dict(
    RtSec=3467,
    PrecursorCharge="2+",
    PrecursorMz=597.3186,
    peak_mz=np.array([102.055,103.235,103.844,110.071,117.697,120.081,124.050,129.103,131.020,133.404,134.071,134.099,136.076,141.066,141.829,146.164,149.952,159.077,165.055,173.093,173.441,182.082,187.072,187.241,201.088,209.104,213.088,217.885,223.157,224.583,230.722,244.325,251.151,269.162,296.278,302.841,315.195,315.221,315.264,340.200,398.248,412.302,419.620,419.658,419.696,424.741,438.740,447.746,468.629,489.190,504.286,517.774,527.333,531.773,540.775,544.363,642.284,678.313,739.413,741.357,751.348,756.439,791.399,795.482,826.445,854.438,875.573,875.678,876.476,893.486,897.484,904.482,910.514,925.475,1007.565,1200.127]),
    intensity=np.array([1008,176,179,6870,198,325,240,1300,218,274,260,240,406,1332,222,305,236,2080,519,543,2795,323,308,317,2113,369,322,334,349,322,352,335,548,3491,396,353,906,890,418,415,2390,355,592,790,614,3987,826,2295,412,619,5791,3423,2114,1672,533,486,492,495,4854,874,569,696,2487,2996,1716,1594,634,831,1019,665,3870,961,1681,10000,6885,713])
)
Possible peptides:
1. GEPDSRVLAHI, probability 0.99
Mods: none; Formula: C51H84N16O17; Calculated mass: 1192.6200 Da; Intensity explained: 54%; Source protein: Disintegrin and metalloproteinase domain-containing protein 17 (ADAM17, P78536); Observed mass: 1192.623 Da
Labelled peaks: b9 = 925.475, y9 = 1007.565, imm(H) = 110.071, y9²⁺ = 504.286, a9 = 897.484, y2 = 269.162, y7 = 795.482, y7²⁺ = 398.248, a2 = 159.077, a8 = 826.445, y8 = 910.514, b10²⁺ = 531.773, b8 = 854.438, imm(E) = 102.055, b7 = 741.357, y8-NH3 = 893.486, y2-H2O = 251.151, b6 = 642.284, y3 = 340.200, internal AH = 209.104, internal PD = 213.088, b2 = 187.072

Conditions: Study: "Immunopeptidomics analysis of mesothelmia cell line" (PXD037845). The material is from Homo sapiens. Take into account that no protease digestion was applied to these peptides. These spectra were measured on Orbitrap Fusion.